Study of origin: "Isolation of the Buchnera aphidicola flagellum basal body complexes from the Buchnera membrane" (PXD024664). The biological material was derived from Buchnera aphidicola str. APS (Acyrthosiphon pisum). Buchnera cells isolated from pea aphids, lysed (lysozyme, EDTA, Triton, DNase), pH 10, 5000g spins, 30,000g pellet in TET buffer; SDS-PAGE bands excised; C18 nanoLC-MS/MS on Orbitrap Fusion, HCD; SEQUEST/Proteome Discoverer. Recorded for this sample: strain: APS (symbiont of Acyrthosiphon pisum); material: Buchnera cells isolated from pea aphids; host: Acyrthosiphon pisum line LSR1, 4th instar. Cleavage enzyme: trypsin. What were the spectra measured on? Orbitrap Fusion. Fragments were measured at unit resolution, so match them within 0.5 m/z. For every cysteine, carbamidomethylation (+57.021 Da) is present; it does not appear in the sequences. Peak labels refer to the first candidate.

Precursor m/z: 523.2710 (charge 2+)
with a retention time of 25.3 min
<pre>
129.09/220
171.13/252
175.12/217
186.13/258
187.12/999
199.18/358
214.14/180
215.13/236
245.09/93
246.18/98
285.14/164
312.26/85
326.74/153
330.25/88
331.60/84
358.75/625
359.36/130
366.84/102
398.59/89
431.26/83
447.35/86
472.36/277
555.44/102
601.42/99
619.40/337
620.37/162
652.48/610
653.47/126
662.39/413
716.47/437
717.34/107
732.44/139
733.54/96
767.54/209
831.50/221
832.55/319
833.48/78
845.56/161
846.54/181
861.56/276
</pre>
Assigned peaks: y1 (175.12), y2 (246.18), y3 (359.36), y4 (472.36), y5 (619.40), y6 (716.47), y6++ (358.75), y7 (831.50), b2 (215.13), b3 (330.25), y5-H2O (601.42), a2 (187.12), y5 13C (620.37), y6 13C (717.34)
Peptide: DVDPM[Oxidation]IIAR, confident, 99%
Mods: oxidation on M5
Calculated mass: 1044.5274 Da
Backbone bonds with an ion: 7 of 8
Neutral mass: 1044.527 Da